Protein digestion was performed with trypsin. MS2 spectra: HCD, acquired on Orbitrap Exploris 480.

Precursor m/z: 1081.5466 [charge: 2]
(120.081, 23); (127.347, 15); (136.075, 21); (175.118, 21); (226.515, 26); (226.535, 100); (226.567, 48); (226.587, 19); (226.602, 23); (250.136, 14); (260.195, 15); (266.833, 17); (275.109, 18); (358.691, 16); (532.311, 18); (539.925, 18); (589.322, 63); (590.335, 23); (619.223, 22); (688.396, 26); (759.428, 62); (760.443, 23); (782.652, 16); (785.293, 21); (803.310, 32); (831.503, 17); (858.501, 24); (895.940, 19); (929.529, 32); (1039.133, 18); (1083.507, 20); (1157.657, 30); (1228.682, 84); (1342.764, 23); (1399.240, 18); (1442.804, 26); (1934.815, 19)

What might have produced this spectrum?
1. SGETEDTTIADLAVAVGSGQIK (0.99)

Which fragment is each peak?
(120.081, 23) n/a; (127.347, 15) n/a; (136.075, 21) n/a; (175.118, 21) n/a; (226.515, 26) n/a; (226.535, 100) n/a; (226.567, 48) n/a; (226.587, 19) n/a; (226.602, 23) n/a; (250.136, 14) n/a; (260.195, 15) y2; (266.833, 17) n/a; (275.109, 18) n/a; (358.691, 16) n/a; (532.311, 18) y5; (539.925, 18) n/a; (589.322, 63) y6; (590.335, 23) n/a; (619.223, 22) b6; (688.396, 26) y7; (759.428, 62) y8; (760.443, 23) n/a; (782.652, 16) n/a; (785.293, 21) n/a; (803.310, 32) b8-H2O; (831.503, 17) n/a; (858.501, 24) y9; (895.940, 19) n/a; (929.529, 32) y10; (1039.133, 18) n/a; (1083.507, 20) n/a; (1157.657, 30) y12; (1228.682, 84) y13; (1342.764, 23) n/a; (1399.240, 18) n/a; (1442.804, 26) y15; (1934.815, 19) n/a

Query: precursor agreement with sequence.
From the calculated m/z, 1081.5448, an error of +1.7 ppm follows.

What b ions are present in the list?
b6.

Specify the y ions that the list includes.
y2, y5, y6, y7, y8, y9, y10, y12, y13 and y15.